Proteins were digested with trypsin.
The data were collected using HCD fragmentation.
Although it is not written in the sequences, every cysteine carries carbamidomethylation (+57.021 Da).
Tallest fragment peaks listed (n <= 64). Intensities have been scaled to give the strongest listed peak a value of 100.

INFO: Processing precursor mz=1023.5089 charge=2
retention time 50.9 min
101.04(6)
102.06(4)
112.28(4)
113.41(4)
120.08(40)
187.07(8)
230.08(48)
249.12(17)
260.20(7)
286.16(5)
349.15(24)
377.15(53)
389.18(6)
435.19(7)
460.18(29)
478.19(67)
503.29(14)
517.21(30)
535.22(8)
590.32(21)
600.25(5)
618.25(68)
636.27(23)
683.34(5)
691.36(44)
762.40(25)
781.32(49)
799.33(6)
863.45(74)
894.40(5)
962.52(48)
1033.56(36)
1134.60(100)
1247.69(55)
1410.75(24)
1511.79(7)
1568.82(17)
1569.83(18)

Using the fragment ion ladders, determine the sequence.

Precursor: m/z 1023.5089; charge: 2+; neutral mass: 2045.003 Da.

The y-ion series, read from the C-terminus, with a start of 19.018 (water plus a proton):
y2 260.20: +241.18 = a gap, perhaps K + L/I
y4 503.29: +243.09 = a gap, perhaps D + Q, or E + N, or G + W
y5 590.32: +87.03 = S
y6 691.36: +101.04 = T
y7 762.40: +71.04 = A
y8 863.45: +101.05 = T
y9 962.52: +99.07 = V
y10 1033.56: +71.04 = A
y11 1134.60: +101.04 = T
y12 1247.69: +113.09 = L/I
y13 1410.75: +163.06 = Y
y14 1511.79: +101.04 = T
y15 1568.82: +57.03 = G
Remainder from the last y ion to MH+: 477.19 = a gap, left open

b ions in order from the N-terminus, measured from a proton (1.007):
b1 101.04: +100.03 = G with the terminal +43.01
b2 230.08: +129.04 = E
b3 377.15: +147.07 = F
b4 478.19: +101.04 = T
b5 535.22: +57.03 = G
b6 636.27: +101.05 = T
b7 799.33: +163.06 = Y

Together the steps give (carb)-GEFTGTYLTAVTATS[243.09 Da][241.18 Da], with each open stretch written as its mass. Each L may be isoleucine.

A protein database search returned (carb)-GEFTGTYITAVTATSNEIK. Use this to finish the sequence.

243.09 Da is NE, whose residues add up to 243.086.
241.18 Da is IK, whose residues add up to 241.179.
The peptide's calculated mass is 2044.995 Da.

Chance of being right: 90%
Fragment assignments:
m/z 260.20: y2
m/z 503.29: y4
m/z 590.32: y5
m/z 691.36: y6
m/z 762.40: y7
m/z 863.45: y8
m/z 962.52: y9
m/z 1033.56: y10
m/z 1134.60: y11
m/z 1247.69: y12
m/z 1410.75: y13
m/z 1511.79: y14
m/z 1568.82: y15
m/z 101.04: b1
m/z 230.08: b2
m/z 377.15: b3
m/z 478.19: b4
m/z 535.22: b5
m/z 636.27: b6
m/z 799.33: b7
m/z 460.18: b4-H2O
m/z 517.21: b5-H2O
m/z 618.25: b6-H2O
m/z 781.32: b7-H2O
m/z 894.40: b8-H2O
m/z 349.15: a3
m/z 249.12: internal FT
m/z 435.19: internal EFTG
m/z 102.06: Imm-E
m/z 120.08: Imm-F
m/z 1569.83: y15 M+1